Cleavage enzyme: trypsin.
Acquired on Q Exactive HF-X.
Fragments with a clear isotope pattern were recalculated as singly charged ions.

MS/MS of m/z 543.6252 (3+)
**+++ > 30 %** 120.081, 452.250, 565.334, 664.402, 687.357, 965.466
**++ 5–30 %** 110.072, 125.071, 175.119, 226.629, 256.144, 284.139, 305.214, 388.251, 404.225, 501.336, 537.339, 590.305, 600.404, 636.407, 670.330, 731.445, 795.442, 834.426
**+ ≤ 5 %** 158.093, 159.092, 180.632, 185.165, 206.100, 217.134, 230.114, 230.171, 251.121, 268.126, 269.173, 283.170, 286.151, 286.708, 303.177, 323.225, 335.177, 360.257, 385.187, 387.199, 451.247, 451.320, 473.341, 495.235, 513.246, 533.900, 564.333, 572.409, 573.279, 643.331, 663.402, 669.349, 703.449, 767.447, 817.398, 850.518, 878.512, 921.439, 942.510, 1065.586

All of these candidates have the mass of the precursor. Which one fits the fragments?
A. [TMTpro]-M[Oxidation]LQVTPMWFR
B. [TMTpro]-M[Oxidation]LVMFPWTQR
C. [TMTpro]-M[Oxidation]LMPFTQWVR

Best fit: B
Matching b and y ions: 3 for A, 12 for B and 3 for C.

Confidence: secure, 99%
Matched peaks: imm. F at 120.081, y1-NH3 at 158.093, imm. W at 159.092, y1 at 175.119, internal TQ at 230.114, internal PW-CO at 256.144, internal PW at 284.139, y2-NH3 at 286.151, y2 at 303.177, tag ion at 305.214, y5-H2O^2 at 335.177, internal PWT at 385.187, y3-NH3 at 387.199, y3 at 404.225, b1 at 452.250, b2-CH4SO at 501.336, internal PWTQ at 513.246, a2 at 537.339, b2 at 565.334, y4-NH3 at 573.279, y4 at 590.305, b3-CH4SO at 600.404, a3 at 636.407, b3 at 664.402, y5-H2O at 669.349, y5-NH3 at 670.330, y5 at 687.357, b4-CH4SO at 731.445, a4 at 767.447, b4 at 795.442, y6-NH3 at 817.398, y6 at 834.426, b5-CH4SO at 878.512, b5 at 942.510, y7 at 965.466